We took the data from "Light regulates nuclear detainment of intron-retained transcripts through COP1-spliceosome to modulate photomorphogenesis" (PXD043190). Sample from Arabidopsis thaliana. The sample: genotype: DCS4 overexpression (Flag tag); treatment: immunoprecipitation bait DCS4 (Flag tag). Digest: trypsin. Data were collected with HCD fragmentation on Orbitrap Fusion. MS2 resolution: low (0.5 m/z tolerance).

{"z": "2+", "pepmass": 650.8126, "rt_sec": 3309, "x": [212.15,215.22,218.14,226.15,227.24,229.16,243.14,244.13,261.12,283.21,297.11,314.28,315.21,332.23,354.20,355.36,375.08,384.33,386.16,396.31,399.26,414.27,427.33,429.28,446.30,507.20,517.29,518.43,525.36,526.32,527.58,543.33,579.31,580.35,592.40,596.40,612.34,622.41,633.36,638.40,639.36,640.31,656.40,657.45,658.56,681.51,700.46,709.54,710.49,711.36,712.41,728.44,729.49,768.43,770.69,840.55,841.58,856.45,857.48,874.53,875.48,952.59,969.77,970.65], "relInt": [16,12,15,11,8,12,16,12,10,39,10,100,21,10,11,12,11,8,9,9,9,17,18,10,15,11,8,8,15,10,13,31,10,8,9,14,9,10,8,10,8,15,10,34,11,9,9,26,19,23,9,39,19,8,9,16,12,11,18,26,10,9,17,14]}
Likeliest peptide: AIELPNAMENAGA
Conf.: secure
Modifications: none
Formula: C54H89N15O20S
Monoisotopic mass: 1299.6129 Da
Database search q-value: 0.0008
Cleavage: one end was not made by the enzyme
Explained peaks: 218.14 (y3 +AGA) | 332.23 (y4 +N) | 592.40 (y6 +ME) | 874.53 (y9 +PNA) | 314.28 (b3 +AIE) | 427.33 (b4 +L) | 638.40 (b6 +PN) | 709.54 (b7 +A) | 840.55 (b8 +M) | 952.59 (b9-NH3) | 875.48 (y9 iso1)